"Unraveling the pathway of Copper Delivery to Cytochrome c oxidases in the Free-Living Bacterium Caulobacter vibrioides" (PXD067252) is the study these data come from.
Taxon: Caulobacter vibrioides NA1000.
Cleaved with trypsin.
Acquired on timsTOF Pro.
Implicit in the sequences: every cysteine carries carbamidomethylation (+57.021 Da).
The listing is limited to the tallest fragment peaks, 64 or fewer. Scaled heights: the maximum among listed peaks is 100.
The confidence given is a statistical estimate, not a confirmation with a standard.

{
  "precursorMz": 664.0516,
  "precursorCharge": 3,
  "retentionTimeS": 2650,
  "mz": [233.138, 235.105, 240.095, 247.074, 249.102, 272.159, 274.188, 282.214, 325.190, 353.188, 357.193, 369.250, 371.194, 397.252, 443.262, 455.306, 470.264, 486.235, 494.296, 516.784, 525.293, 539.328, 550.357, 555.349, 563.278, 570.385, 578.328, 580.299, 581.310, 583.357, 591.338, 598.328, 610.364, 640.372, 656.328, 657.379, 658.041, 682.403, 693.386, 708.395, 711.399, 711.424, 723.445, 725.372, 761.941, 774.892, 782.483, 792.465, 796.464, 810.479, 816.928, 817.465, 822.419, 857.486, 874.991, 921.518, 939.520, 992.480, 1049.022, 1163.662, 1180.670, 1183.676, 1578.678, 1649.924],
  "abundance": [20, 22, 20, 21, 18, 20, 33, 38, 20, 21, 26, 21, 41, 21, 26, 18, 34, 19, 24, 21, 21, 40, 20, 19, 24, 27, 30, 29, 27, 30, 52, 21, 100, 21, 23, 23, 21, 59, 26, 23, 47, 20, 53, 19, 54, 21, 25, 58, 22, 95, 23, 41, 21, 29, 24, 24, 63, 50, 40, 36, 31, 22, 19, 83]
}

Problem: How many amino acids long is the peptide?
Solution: Length: 18 residues.

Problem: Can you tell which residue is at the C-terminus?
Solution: K (lysine).

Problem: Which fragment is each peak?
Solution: 610.364 y6; 810.479 b7; 1649.924 y15; 939.520 y9; 792.465 b7-H2O; 723.445 y7; 711.399 b6; 539.328 y5; 470.264 y9++; 1180.670 b10; 580.299 b5-H2O; 693.386 b6-H2O; 874.991 y16++; 921.518 y9-H2O; 598.328 b5; 658.041 precursor-H2O+++; 397.252 y3; 525.293 y10-H2O++; 640.372 y12++; 272.159 internal SLA

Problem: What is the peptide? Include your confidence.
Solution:
- QIVQELVLQESLAAALHK (very strong, 99%)

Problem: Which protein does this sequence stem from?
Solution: Parvulin-like PPIase (CCNA_01971, A0A0H3C975), residues 87 to 104.

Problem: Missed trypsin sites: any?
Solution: No site was missed.

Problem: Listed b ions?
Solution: b5, b6, b7 and b10.